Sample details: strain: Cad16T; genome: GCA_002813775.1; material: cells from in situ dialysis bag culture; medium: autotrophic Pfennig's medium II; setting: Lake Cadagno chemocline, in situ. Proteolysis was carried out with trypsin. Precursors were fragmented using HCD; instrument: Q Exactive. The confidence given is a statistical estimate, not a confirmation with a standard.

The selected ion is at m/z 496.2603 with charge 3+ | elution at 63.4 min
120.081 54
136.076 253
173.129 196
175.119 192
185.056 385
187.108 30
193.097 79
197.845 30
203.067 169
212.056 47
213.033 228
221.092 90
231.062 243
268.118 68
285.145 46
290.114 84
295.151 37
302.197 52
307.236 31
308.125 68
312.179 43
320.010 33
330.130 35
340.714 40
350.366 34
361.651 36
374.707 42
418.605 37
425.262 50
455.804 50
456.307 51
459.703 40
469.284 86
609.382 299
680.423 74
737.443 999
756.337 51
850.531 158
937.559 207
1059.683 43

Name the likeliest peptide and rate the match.
DDVGYSIGALAIHR (0.99)

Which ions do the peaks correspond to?
175.119,y1
312.179,y2
425.262,y3
609.382,y5
680.423,y6
340.714,y6^2
737.443,y7
850.531,y8
937.559,y9
469.284,y9^2
231.062,b2
330.130,b3
295.151,y2-NH3
203.067,a2
193.097,internal-GY-CO
221.092,internal-GY
290.114,internal-GYS-H2O
308.125,internal-GYS
136.076,Y immonium

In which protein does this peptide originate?
Reaction center protein L chain (THSYN_31125, A0A2K8UIJ7), residues 219 to 232.

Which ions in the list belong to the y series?
y1, y2, y3, y5, y6, y7, y8 and y9.